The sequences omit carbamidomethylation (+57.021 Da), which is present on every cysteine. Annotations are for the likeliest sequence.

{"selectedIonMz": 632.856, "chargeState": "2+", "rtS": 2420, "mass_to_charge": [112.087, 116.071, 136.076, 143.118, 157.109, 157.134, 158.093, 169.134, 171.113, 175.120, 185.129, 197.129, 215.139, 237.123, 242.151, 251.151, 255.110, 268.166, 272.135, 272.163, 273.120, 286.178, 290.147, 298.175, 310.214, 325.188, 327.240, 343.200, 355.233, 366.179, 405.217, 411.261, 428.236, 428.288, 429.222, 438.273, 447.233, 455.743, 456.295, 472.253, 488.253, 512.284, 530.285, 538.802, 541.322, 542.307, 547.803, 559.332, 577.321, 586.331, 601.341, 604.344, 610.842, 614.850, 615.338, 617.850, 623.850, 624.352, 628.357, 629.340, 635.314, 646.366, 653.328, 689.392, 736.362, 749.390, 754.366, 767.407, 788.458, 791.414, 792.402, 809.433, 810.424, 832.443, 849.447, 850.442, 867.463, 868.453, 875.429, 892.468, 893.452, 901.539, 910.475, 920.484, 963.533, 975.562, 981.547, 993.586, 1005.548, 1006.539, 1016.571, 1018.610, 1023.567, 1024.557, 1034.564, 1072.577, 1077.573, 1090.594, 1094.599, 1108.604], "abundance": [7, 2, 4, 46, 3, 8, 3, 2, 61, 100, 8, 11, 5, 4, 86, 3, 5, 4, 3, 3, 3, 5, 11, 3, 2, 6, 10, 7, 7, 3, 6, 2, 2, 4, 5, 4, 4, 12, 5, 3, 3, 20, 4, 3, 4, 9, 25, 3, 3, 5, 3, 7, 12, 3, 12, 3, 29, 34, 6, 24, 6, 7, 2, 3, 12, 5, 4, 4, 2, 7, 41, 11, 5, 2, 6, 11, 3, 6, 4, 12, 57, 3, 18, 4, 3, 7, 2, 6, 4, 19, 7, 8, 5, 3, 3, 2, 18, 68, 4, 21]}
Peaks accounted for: 175.120 -> y1 +R | 290.147 -> y2 +D | 559.332 -> y4 +LR | 646.366 -> y5 +S | 809.433 -> y6 +Y | 405.217 -> y6++ | 910.475 -> y7 +T | 455.743 -> y7++ | 1023.567 -> y8 +L | 512.284 -> y8++ | 1094.599 -> y9 +A | 547.803 -> y9++ | 604.344 -> y10++ +L | 171.113 -> b2 +GL | 242.151 -> b3 +A | 355.233 -> b4 +L | 975.562 -> b9 | 1090.594 -> b10 +D | 157.109 -> y1-H2O | 158.093 -> y1-NH3 | 272.135 -> y2-H2O | 273.120 -> y2-NH3 | 428.236 -> y3-H2O | 429.222 -> y3-NH3 | 541.322 -> y4-H2O | 542.307 -> y4-NH3 | 628.357 -> y5-H2O | 629.340 -> y5-NH3 | 791.414 -> y6-H2O | 792.402 -> y6-NH3 | 892.468 -> y7-H2O | 893.452 -> y7-NH3 | 447.233 -> y7-NH3++ | 1005.548 -> y8-H2O | 1006.539 -> y8-NH3 | 1077.573 -> y9-NH3 | 538.802 -> y9-H2O++ | 438.273 -> b5-H2O | 601.341 -> b6-H2O | 1072.577 -> b10-H2O | 143.118 -> a2 | 327.240 -> a4 | 623.850 -> p-H2O++ | 157.134 -> int(LA-CO) | 185.129 -> int(LA) | 197.129 -> int(LT-H2O) | 215.139 -> int(LT) | 268.166 -> int(ALT-H2O) | 286.178 -> int(ALT) | 472.253 -> int(SLRD) | 112.087 -> imm(R-NH3) | 136.076 -> imm(Y) | 624.352 -> p-H2O++ isotope
Proposed peptide: GLALTYSLRDR (very high)
Modifications: none
Cleavages seen: 9 of 10
Protein match: Villin-like protein (VILL, O15195)
Precursor neutral mass: 1263.697 Da

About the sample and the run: The sample is from Homo sapiens. Protein cleavage by trypsin. Precursor fragmentation: HCD.